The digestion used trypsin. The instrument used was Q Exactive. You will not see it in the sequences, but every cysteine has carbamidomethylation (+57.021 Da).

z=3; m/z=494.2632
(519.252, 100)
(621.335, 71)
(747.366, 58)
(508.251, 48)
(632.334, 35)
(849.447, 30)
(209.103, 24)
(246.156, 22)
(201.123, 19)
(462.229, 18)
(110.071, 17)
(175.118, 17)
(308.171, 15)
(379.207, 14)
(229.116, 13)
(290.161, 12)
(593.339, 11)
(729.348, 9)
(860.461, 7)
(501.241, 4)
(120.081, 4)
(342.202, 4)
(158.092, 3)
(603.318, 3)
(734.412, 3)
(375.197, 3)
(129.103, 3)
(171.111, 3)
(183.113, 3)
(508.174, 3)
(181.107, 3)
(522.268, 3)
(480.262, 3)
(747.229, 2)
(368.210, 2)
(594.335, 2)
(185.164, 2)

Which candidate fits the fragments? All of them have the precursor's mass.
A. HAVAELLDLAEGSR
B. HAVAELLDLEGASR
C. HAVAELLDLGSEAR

Choose C, HAVAELLDLGSEAR. Matched b and y ions by option: 12 for A, 12 for B and 14 for C.

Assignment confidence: confident, 99%
Fragment assignments: imm(H) at 110.071, y1-17 at 158.092, internal AV at 171.111, y1 at 175.118, a2 at 181.107, internal LD-28 at 201.123, b2 at 209.103, internal LD at 229.116, y2 at 246.156, b3-18 at 290.161, b3 at 308.171, internal LLD at 342.202, y3 at 375.197, b4 at 379.207, y4 at 462.229, y5-18 at 501.241, b5 at 508.251, y5 at 519.252, a6 at 593.339, b6-18 at 603.318, b6 at 621.335, y6 at 632.334, y7-18 at 729.348, b7 at 734.412, y7 at 747.366, b8 at 849.447